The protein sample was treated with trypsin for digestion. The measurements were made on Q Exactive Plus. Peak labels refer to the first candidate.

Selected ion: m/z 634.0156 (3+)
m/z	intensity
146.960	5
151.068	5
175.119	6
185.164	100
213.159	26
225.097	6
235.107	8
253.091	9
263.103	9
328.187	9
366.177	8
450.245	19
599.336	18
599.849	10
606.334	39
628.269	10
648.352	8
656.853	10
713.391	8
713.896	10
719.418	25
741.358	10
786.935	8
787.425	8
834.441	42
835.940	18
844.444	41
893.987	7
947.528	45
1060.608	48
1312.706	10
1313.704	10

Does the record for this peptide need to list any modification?
No modification to report.

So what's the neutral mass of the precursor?
1899.025 Da; that is (m/z − 1.00728) times 3.

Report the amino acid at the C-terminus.
R = arginine.

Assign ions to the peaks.
y(1) = 175.12; DH-CO internal = 225.10; DH internal = 253.09; b(3) = 328.19; LDH internal = 366.18; y(4) = 450.25; y(11) 2+ = 599.34; y(6) = 606.33; y(12) 2+ = 656.85; y(13) 2+ = 713.39; y(13) 2+ isotope = 713.90; y(7) = 719.42; y(14) 2+ = 786.94; y(8) = 834.44; y(9) = 947.53; y(10) = 1060.61; y(12) = 1312.71; y(12) isotope = 1313.70

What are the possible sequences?
  VVEFLDHLIDLGVAGFR (confidence 99%)

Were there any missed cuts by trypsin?
Zero missed sites.

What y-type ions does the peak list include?
y1, y4, y6, y7, y8, y9, y10, y11, y12, y13 and y14.